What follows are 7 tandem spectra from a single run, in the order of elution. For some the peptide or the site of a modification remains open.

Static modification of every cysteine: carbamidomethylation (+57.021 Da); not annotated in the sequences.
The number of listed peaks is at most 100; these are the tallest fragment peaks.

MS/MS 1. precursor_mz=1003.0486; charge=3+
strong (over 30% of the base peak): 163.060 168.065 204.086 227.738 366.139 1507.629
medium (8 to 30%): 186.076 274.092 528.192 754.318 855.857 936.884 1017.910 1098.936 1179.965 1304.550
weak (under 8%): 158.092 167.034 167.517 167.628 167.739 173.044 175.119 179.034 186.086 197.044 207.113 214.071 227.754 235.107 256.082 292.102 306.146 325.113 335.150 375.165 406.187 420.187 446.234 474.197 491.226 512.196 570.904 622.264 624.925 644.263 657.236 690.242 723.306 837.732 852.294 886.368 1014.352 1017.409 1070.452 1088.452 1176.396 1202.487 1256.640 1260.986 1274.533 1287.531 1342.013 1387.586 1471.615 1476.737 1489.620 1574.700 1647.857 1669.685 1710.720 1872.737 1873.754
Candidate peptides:
* SFANAMYNACR carrying about 1703 Da of N-glycan of unsettled composition	very likely
Matched peaks:
HexNAc 204.09
Y1 1507.63
HexHexNAc 366.14
HexNAc-2H2O 168.07
HexNAc-H2O 186.08
Y1^2+ 754.32
Y4^2+ 1017.91
Y0 1304.55
Hex2HexNAc 528.19
Y5^2+ 1098.94
Y2^2+ 855.86
Y3^2+ 936.88
a2 207.11
b2 235.11
y2 335.15
y1 175.12
Y2 1710.72
b5 491.23
int. AN 186.09
y1-NH3 158.09
y3 406.19
y9 1070.45
b5-NH3 474.20
b6 622.26
Y2^3+ 570.90
b4 420.19
b3 306.15
Y3^3+ 624.93

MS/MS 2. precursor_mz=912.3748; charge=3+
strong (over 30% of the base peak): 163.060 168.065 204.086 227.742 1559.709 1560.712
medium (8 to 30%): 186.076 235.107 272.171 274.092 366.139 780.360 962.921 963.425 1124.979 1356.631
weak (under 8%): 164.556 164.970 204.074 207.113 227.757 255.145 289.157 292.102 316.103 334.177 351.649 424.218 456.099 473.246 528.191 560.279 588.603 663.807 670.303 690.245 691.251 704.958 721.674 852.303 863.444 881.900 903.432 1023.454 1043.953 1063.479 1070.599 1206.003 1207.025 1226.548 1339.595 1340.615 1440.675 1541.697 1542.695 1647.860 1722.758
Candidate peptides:
* YAVYWNSSNPR, glycosylated (about 1378 Da of glycan, composition uncertain)	very likely
Matched peaks:
HexNAc 204.09
Y1 13C 1560.71
Y1 1559.71
HexNAc-2H2O 168.07
Y1^2+ 780.36
HexHexNAc 366.14
HexNAc-H2O 186.08
Y3^2+ 13C 963.43
b2 235.11
Y0 1356.63
Y3^2+ 962.92
Y5^2+ 1124.98
y2 272.17
Y2^2+ 881.90
Hex2HexNAc 528.19
Y4^2+ 1043.95
a2 207.11
y5 560.28
b3 334.18
y8 1023.45
y4 473.25
y2-NH3 255.15

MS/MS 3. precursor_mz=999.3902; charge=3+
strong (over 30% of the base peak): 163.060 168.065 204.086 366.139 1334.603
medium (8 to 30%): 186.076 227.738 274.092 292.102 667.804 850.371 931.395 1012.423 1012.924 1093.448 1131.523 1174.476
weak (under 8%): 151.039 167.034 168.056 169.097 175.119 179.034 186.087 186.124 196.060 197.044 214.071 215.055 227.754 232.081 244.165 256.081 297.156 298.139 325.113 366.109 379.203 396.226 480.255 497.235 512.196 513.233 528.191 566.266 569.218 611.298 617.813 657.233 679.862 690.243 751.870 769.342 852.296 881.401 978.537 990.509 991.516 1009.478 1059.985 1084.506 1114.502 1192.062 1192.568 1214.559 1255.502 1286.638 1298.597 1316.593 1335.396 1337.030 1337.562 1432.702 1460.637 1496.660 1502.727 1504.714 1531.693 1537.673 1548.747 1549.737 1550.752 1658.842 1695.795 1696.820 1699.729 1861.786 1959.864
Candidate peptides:
* YSGVNMTGFR carrying about 1865 Da of N-glycan of unsettled composition	very likely
Matched peaks:
HexNAc 204.09
Y1 1334.60
HexHexNAc 366.14
HexNAc-2H2O 168.07
HexNAc-H2O 186.08
Y1^2+ 667.80
Y5^2+ 13C 1012.92
Y4^2+ 931.40
Y5^2+ 1012.42
Y0 1131.52
Y3^2+ 850.37
Y2^2+ 769.34
Hex2HexNAc 528.19
Y2 1537.67
Y3 1699.73
Y4 1861.79
y1 175.12
Y2^3+ 513.23
y5 611.30
Y0^2+ 566.27
y4 480.26
y3 379.20

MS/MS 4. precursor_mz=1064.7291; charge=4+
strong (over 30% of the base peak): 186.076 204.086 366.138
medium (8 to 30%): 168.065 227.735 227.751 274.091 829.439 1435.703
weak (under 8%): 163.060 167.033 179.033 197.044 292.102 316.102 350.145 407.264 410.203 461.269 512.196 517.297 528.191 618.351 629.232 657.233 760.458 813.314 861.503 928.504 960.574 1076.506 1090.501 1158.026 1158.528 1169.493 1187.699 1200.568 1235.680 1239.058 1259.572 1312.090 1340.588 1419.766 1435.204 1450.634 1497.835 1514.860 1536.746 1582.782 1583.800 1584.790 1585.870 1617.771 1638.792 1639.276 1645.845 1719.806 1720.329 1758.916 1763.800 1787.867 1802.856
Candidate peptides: no peptide assigned

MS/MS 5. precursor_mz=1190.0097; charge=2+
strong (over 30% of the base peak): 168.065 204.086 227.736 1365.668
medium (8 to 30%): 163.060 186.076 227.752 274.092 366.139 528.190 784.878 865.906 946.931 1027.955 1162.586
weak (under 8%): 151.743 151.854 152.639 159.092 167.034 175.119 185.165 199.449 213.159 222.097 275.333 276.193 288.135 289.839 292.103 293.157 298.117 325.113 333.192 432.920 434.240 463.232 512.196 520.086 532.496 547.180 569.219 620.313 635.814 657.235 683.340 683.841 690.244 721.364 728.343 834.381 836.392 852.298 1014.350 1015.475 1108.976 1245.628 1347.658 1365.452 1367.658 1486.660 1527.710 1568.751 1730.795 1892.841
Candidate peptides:
* VINDTWTWK plus an N-glycan near 1216 Da; its composition is open	very likely
Matched peaks:
HexNAc 204.09
Y1 1365.67
HexNAc-2H2O 168.07
HexHexNAc 366.14
HexNAc-H2O 186.08
Y5^2+ 1027.96
Y4^2+ 946.93
Hex2HexNAc 528.19
Y2^2+ 784.88
Y0 1162.59
Y3^2+ 865.91
Y2 1568.75
y3 434.24
a2 185.17
y2 333.19
Y3 1730.80
y4 620.31
y5 721.36
int. TW 288.14
Y4 1892.84
Y1^2+ 13C 683.84
imm W 159.09
y6 836.39
b2 213.16
Y1^2+ 683.34

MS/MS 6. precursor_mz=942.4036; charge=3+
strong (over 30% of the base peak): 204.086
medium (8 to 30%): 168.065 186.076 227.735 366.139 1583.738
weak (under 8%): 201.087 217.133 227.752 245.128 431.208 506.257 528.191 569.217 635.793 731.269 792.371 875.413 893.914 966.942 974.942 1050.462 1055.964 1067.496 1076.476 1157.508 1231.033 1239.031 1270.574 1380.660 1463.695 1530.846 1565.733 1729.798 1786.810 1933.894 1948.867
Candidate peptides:
* EALPFWMN[+1444.5339]STGK	very likely
Modified residues: an N-glycan of composition HexNAc4Hex3Fuc1 on N8
Theoretical neutral mass: 2824.1882 Da
Explained intensity: 86%
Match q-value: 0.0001
Matched peaks:
HexNAc 204.09
HexNAc-H2O 186.08
HexNAc-2H2O 168.07
Y1 1583.74
HexHexNAc 366.14
Y1+Fuc 1729.80
Y0 1380.66
Y2^2+ 893.91
Y2 1786.81
y9 1067.50
Y3^2+ 974.94
b2 201.09
int. PFW 431.21
b9 1076.48
int. PF 245.13
Y4^2+ 1055.96
Y1^2+ 792.37
y9-NH3 1050.46
Y3 1948.87
int. PF-CO 217.13
Hex2HexNAc 528.19
y5 506.26
Y2+Fuc^2+ 966.94
b7 875.41

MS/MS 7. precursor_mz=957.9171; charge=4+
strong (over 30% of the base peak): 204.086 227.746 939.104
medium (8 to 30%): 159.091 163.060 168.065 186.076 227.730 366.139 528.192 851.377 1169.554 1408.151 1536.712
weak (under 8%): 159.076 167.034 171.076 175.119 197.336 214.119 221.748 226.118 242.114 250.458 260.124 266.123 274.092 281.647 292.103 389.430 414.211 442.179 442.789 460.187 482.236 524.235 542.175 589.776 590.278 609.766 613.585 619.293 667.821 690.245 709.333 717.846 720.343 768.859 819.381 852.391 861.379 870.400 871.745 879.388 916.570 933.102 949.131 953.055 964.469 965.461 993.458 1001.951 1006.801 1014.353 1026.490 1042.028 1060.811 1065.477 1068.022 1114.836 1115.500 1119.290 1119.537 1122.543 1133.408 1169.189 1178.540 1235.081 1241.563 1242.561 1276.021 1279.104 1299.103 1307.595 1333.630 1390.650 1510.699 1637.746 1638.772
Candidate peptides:
* TGTSMTSVNWLTPNGTLMTHGSYR plus an N-glycan near 1216 Da; its composition is open	very likely
Matched peaks:
HexNAc 204.09
Y1^3+ 939.10
HexNAc-2H2O 168.07
HexHexNAc 366.14
HexNAc-H2O 186.08
Y1^2+ 1408.15
Hex2HexNAc 528.19
y7 851.38
imm W 159.09
Y2^3+ 1006.80
y12 1333.63
y6 720.34
Y3^3+ 1060.81
b11 1178.54
b9 879.39
b2 159.08
y1 175.12
b3 260.12
y13-NH3^2+ 709.33
int. VN 214.12
y8 964.47
y17-NH3^2+ 965.46
Y4^3+ 1114.84
y5 619.29
b3-H2O 242.11
y10 1122.54
b9-H2O 861.38
int. NWL 414.21
b10 1065.48
y4 482.24
b5-H2O 460.19
y19^2+ 1068.02
y13^2+ 717.85

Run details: The digestion used trypsin. The data were collected using HCD fragmentation.